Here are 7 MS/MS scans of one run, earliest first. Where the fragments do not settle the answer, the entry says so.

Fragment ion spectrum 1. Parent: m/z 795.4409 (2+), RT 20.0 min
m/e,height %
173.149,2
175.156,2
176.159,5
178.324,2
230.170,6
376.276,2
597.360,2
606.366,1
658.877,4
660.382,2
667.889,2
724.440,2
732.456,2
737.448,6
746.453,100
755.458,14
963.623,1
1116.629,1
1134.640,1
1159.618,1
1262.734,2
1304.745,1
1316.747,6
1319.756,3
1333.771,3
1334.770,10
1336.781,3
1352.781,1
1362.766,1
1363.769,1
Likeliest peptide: [TMT6plex]-S[Phospho]TEK[TMT6plex]TEK[TMT6plex]
Estimated confidence: 95%
Next best: none found
Modified residues: a TMT 6/10/11-plex tag on the N-terminus, phosphorylation on S1, a TMT 6/10/11-plex tag on K4 and a TMT 6/10/11-plex tag on K7
Molecular formula: C57[13C]12H120N12[15N]3O24P
Calculated mass: 1588.8682 Da
Backbone bonds with an ion: 4 of 6
Species: Mus musculus
Matched peaks:
  746.453 precursor-H3PO4²⁺
  230.170 cleaved tag
  376.276 y1
  597.360 y6²⁺
  606.366 y3
  1116.629 b6-H3PO4
  963.623 y4

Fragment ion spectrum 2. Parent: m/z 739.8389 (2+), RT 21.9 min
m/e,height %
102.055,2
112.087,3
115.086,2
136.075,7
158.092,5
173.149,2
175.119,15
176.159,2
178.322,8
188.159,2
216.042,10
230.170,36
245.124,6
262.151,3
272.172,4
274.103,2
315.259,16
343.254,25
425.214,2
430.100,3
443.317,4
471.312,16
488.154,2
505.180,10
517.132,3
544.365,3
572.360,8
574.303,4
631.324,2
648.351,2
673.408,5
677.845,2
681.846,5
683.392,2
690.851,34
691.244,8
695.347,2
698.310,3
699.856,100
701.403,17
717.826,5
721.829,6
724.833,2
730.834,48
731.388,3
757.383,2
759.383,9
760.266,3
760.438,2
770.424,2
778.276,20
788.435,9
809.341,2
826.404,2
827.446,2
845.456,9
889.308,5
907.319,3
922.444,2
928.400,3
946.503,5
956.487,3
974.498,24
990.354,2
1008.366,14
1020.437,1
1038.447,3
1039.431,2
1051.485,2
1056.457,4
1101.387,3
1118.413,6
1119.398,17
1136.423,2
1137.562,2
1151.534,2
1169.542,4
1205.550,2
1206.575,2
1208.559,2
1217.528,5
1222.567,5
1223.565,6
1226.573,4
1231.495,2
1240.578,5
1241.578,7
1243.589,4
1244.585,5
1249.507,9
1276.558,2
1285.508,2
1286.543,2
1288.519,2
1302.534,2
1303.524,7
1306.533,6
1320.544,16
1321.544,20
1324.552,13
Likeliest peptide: [TMT6plex]-LQTESGEY[Phospho]SR
Estimated confidence: 99%
Next best: none found
Modified residues: a TMT 6/10/11-plex tag on the N-terminus and phosphorylation on Y8
Molecular formula: C56[13C]4H97N15[15N]O25P
Calculated mass: 1477.6653 Da
Backbone bonds with an ion: 9 of 9
Species: Mus musculus
Matched peaks:
  730.834 precursor-H2O²⁺
  230.170 cleaved tag
  690.851 precursor-H3PO4²⁺
  343.254 b1
  974.498 b7
  778.276 y6
  701.403 b4
  1119.398 y9-NH3
  471.312 b2
  315.259 a1
  175.119 y1
  1008.366 y8
  216.042 imm Y(ph)
  505.180 y3
  788.435 b5
  845.456 b6
  691.244 y5
  572.360 b3
  136.075 imm Y
  245.124 y2-NH3
  1118.413 y9-H2O
  946.503 a7
  673.408 a4
  889.308 y7-H2O
  1217.528 b8
  158.092 y1-NH3
  443.317 a2
  112.087 imm R-NH3
  760.266 y6-H2O
  544.365 a3
  956.487 b7-H2O
  907.319 y7
  262.151 y2
  430.100 int GEY[Phospho]
  517.132 int SGEY[Phospho]
  102.055 imm E
  1136.423 y9
  488.154 y3-NH3
  990.354 y8-H2O
  827.446 b6-H2O
  770.424 b5-H2O
  1286.543 b9-H2O
  683.392 b4-H2O
  760.438 a5
  274.103 int ESG

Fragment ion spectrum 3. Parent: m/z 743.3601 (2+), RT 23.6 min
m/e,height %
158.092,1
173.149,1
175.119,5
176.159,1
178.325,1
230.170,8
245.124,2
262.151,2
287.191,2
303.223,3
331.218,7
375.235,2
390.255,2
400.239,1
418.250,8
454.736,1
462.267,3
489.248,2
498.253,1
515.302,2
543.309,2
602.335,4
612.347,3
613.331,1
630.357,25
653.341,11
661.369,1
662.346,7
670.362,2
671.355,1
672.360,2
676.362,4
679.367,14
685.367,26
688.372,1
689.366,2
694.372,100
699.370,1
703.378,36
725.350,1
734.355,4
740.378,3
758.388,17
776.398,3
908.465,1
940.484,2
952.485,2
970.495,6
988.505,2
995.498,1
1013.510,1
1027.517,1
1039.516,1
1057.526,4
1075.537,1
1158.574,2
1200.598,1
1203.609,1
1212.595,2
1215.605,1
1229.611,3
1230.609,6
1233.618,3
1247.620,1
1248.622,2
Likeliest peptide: [TMT6plex]-TSPSSS[Phospho]PASLSR
Estimated confidence: 99%
Next best: none found
Modified residues: a TMT 6/10/11-plex tag on the N-terminus and phosphorylation on S6
Molecular formula: C55[13C]4H102N16[15N]O25P
Calculated mass: 1484.7075 Da
Backbone bonds with an ion: 10 of 11
Species: Mus musculus
Matched peaks:
  694.372 precursor-H3PO4²⁺
  630.357 y6
  758.388 b6-H3PO4
  230.170 cleaved tag
  418.250 b2
  331.218 b1
  970.495 y10-H3PO4
  175.119 y1
  1057.526 y11-H3PO4
  734.355 precursor-H2O²⁺
  602.335 b4
  303.223 a1
  612.347 y6-H2O
  462.267 y4
  689.366 b5
  375.235 y3
  390.255 a2
  245.124 y2-NH3
  262.151 y2
  515.302 b3
  613.331 y6-NH3
  671.355 b5-H2O
  400.239 b2-H2O
  661.369 a5
  158.092 y1-NH3
  1013.510 b9-H3PO4

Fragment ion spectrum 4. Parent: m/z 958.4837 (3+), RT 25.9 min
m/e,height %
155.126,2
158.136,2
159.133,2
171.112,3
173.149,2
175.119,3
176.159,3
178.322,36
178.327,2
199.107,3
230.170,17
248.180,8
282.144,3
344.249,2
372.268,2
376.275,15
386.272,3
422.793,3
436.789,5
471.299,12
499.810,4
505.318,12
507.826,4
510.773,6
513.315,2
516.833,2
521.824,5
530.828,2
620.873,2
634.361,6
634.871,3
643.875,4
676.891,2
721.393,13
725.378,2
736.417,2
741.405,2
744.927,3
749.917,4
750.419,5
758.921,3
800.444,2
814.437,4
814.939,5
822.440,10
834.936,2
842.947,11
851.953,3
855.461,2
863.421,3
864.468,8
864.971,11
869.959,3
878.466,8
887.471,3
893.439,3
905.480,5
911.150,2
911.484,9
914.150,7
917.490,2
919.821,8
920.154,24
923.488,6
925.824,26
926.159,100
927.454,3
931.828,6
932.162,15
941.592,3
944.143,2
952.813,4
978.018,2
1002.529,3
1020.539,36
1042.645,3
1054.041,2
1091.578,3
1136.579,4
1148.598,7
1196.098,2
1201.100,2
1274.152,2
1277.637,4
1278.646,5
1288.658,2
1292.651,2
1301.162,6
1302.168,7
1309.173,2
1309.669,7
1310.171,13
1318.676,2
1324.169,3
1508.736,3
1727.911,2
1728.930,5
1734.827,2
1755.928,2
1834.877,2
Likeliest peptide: [TMT6plex]-RK[TMT6plex]ES[Phospho]TPETEEGAPTTSEEK[TMT6plex]
Estimated confidence: 95%
Next best: none found
Modified residues: a TMT 6/10/11-plex tag on the N-terminus, a TMT 6/10/11-plex tag on K2, phosphorylation on S4 and a TMT 6/10/11-plex tag on K19
Molecular formula: C109[13C]12H201N27[15N]3O47P
Calculated mass: 2872.4312 Da
Backbone bonds with an ion: 14 of 18
Species: Mus musculus
Matched peaks:
  1020.539 y7
  925.824 precursor-H3PO4³⁺
  230.170 cleaved tag
  376.275 y1
  721.393 y4
  471.299 b4-H3PO4²⁺
  505.318 y2
  842.947 b11-H3PO4²⁺
  822.440 y5
  878.466 b12-H3PO4²⁺
  1148.598 y9
  634.361 y3
  510.773 y7²⁺
  923.488 y6
  436.789 b3²⁺
  750.419 b9-H3PO4²⁺ iso1
  814.939 b10-H3PO4²⁺ iso1
  521.824 b5-H3PO4²⁺
  905.480 y6-H2O
  1278.646 y10 iso1
  814.437 b10-H3PO4²⁺
  749.917 b9-H3PO4²⁺
  952.813 precursor-NH3³⁺
  1277.637 y10
  941.592 b4-H3PO4
  863.421 b10²⁺
  1002.529 y7-H2O
  927.454 b12²⁺
  386.272 b1
  634.871 b7-H3PO4²⁺
  1042.645 b5-H3PO4
  1091.578 y8
  372.268 b2²⁺
  1755.928 b12-H3PO4
  1834.877 y15
  725.378 b8-H2O²⁺

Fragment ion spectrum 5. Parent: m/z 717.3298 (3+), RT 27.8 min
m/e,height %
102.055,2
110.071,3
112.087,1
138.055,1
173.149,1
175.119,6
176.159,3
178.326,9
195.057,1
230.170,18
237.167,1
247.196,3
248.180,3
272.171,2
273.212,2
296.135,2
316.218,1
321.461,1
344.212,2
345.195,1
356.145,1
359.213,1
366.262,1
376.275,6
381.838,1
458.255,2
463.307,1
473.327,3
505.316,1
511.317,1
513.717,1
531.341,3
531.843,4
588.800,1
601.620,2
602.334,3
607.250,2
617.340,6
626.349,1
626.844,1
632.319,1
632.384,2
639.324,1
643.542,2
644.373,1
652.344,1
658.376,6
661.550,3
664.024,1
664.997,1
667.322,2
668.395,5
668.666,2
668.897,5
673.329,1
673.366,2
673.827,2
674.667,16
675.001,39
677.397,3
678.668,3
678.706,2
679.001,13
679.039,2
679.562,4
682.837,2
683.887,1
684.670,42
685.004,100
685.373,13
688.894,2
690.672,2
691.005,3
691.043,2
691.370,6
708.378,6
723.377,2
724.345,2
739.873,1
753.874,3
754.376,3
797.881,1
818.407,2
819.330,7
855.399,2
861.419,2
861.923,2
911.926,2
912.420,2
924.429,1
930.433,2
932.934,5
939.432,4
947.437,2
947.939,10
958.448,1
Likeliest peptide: [TMT6plex]-NNC[Methylthio]PDK[TMT6plex]TSAAAGSSS[Phospho]R
Estimated confidence: 40%
Next best: [TMT6plex]-NNC[Methylthio]PDK[TMT6plex]TSAAAGSS[Phospho]SR - 30%; [TMT6plex]-NNC[Methylthio]PDK[TMT6plex]TSAAAGS[Phospho]SSR - 25%
The fragments leave the site open.
Species: Mus musculus
Matched peaks for the first candidate:
  685.004 precursor-H3PO4³⁺ iso1
  684.670 precursor-H3PO4³⁺
  230.170 cleaved tag
  819.330 b5
  617.340 y11-H3PO4²⁺
  175.119 y1
  754.376 b10²⁺ iso1
  753.874 b10²⁺
  458.255 b2
  861.923 b13²⁺ iso1
  723.377 y13-H3PO4²⁺
  682.837 b8²⁺
  673.827 b8-H2O²⁺
  607.250 b3
  861.419 b13²⁺
  344.212 b1
  112.087 imm R-NH3
  639.324 b7²⁺
  588.800 b6²⁺
  797.881 y14-H3PO4²⁺
  316.218 a1

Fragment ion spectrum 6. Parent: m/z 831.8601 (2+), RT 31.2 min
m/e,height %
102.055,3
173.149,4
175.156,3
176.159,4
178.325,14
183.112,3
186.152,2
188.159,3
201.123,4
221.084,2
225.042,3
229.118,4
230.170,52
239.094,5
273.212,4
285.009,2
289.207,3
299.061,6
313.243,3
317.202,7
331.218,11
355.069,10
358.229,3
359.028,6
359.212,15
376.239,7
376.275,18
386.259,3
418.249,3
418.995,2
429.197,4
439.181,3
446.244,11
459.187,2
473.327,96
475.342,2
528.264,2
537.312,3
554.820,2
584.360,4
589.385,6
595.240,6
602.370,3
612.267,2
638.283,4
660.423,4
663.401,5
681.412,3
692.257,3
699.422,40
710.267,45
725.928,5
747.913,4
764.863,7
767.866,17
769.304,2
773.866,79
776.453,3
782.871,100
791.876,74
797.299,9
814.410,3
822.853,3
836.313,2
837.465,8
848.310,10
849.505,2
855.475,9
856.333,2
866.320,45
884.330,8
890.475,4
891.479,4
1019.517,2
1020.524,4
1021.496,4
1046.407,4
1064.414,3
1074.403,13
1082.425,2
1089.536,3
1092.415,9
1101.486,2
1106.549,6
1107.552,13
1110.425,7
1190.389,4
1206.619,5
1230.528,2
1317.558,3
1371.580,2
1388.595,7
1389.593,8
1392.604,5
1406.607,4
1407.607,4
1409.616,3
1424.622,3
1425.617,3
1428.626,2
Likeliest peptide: [TMT6plex]-SEC[Methylthio]DSS[Phospho]PEPK[TMT6plex]
Estimated confidence: 99%
Next best: none found
Modified residues: a TMT 6/10/11-plex tag on the N-terminus, methylthio (MMTS) blocking on C3, phosphorylation on S6 and a TMT 6/10/11-plex tag on K10
Molecular formula: C59[13C]8H110N13[15N]2O27PS2
Calculated mass: 1661.7084 Da
Backbone bonds with an ion: 9 of 9
Species: Mus musculus
Matched peaks:
  782.871 precursor-H3PO4²⁺
  473.327 y2
  230.170 cleaved tag
  710.267 b4
  866.320 b6-H3PO4
  699.422 y4
  376.275 y1
  446.244 b2
  855.475 y6-H3PO4
  797.299 b5
  1092.415 b8-H3PO4
  317.202 b1
  595.240 b3
  1190.389 b8
  584.360 y3-H2O
  289.207 a1
  822.853 precursor-H2O²⁺
  602.370 y3
  418.249 a2
  102.055 imm E
  681.412 y4-H2O
  692.257 b4-H2O
  769.304 a5

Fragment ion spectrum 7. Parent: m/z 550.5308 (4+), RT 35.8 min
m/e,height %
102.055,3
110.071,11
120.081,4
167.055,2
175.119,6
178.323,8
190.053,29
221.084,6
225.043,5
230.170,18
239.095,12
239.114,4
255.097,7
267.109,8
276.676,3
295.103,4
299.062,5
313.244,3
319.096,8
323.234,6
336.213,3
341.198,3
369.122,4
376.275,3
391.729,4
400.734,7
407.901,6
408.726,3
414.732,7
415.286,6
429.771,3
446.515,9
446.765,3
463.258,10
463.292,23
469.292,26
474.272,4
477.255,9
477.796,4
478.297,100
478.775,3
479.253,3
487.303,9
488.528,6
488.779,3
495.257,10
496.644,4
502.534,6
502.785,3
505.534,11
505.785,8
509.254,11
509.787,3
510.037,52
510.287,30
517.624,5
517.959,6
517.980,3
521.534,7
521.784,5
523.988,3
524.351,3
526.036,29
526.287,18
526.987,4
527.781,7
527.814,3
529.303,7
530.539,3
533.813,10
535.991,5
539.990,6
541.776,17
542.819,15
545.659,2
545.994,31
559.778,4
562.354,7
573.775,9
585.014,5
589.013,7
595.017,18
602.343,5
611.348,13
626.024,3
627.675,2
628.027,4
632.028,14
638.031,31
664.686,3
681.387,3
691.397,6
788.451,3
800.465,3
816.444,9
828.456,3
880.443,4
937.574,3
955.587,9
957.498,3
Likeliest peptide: [Acetyl]-M[Oxidation]EFGK[TMT6plex]HEPGSS[Phospho]LK[TMT6plex]R
Estimated confidence: 50%
Next best: [Acetyl]-M[Oxidation]EFGK[TMT6plex]HEPGS[Phospho]SLK[TMT6plex]R - 50%
The fragments leave the site open.
Matched peaks for the first candidate:
  478.297 y7-H3PO4²⁺
  526.036 precursor-H3PO4⁴⁺
  190.053 b1
  526.287 precursor-H3PO4⁴⁺ iso1
  230.170 cleaved tag
  542.819 y8-H3PO4²⁺
  611.348 y9-H3PO4²⁺
  110.071 imm H
  509.254 b6²⁺
  816.444 b5-CH4SO
  573.775 b7²⁺
  955.587 y7-H3PO4
  319.096 b2
  562.354 int FGK[TMT6plex]
  255.097 b2-CH4SO
  175.119 y1
  691.397 int EFGK[TMT6plex]
  323.234 y3²⁺
  880.443 b5
  120.081 imm F
  681.387 int GK[TMT6plex]HE
  429.771 y6-H3PO4²⁺
  102.055 imm E
  627.675 y12³⁺

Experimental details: Source species: Mus musculus. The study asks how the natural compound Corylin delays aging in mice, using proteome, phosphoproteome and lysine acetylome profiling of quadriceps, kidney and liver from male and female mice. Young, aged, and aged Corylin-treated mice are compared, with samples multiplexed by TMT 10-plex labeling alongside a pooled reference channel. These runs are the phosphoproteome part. Experimental condition: strain: C57BL/6J; material: quadriceps muscle; extract: TiO2 phosphopeptide enrichment (acetyl-lysine flow-through); sex: female; mixed groups: young, aged, aged + Corylin, pooled reference. Enzyme used for proteolysis: trypsin. These spectra were measured on Orbitrap Fusion Lumos.